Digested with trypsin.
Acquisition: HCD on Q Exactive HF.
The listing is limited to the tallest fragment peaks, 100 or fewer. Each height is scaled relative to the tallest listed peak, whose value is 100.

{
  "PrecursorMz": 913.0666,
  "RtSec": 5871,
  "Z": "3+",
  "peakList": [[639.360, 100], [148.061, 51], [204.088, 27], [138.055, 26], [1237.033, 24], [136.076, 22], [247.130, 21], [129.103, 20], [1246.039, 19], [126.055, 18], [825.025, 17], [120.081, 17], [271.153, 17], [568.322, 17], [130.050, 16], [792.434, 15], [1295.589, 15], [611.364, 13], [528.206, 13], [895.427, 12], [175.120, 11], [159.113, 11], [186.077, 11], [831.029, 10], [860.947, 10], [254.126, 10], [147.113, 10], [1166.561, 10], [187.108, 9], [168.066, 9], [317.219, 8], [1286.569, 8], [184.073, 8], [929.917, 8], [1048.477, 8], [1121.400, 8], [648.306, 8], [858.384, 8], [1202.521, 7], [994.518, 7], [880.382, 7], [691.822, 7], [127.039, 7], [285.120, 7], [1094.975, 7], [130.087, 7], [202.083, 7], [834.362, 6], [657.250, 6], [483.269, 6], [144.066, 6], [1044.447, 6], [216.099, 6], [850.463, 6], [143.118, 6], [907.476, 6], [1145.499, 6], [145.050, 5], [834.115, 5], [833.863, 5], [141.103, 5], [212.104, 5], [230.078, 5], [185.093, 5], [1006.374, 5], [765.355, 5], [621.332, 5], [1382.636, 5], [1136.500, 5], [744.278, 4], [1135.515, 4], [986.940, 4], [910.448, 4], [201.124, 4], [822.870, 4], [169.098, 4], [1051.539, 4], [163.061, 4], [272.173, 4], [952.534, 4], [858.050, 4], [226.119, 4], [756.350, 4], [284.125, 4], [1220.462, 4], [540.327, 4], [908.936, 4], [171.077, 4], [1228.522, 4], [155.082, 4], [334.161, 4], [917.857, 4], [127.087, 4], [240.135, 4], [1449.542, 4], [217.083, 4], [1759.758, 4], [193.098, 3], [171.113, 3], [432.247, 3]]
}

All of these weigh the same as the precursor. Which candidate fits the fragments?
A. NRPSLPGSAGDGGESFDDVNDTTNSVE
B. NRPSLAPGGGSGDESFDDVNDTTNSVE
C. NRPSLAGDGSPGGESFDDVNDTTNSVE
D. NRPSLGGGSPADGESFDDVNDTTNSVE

B
Matches among the b and y ions: 21 for A, 25 for B, 22 for C and 22 for D.

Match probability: 99%
Peak annotations: imm(F) = 120.081; internal PG-CO = 127.087; y1-H2O = 130.050; internal AP-CO = 141.103; y1 = 148.061; internal PG = 155.082; internal SV-CO = 159.113; internal AP = 169.098; internal NS-H2O = 184.073; internal PS = 185.093; internal SV = 187.108; internal SL = 201.124; internal NS = 202.083; internal PGG = 212.104; internal TN = 216.099; internal ES = 217.083; internal APG = 226.119; internal ND = 230.078; y2 = 247.130; b2-NH3 = 254.126; b2 = 271.153; y3 = 334.161; a5 = 540.327; b5 = 568.322; a6 = 611.364; b6 = 639.360; b14 2+ = 648.306; b15 2+ = 691.822; b16-H2O 2+ = 756.350; b16 2+ = 765.355; b17 2+ = 822.870; b9 = 850.463; b18 2+ = 880.382; b10 = 907.476; b19 2+ = 929.917; b20 2+ = 986.940; b11 = 994.518; b21 2+ = 1044.447; b12 = 1051.539; b22 2+ = 1094.975; b23-H2O 2+ = 1136.500; b23 2+ = 1145.499; b13 = 1166.561; b24 2+ = 1202.521; b25-H2O 2+ = 1237.033; b25 2+ = 1246.039; b26-H2O 2+ = 1286.569; b15 = 1382.636; b18 = 1759.758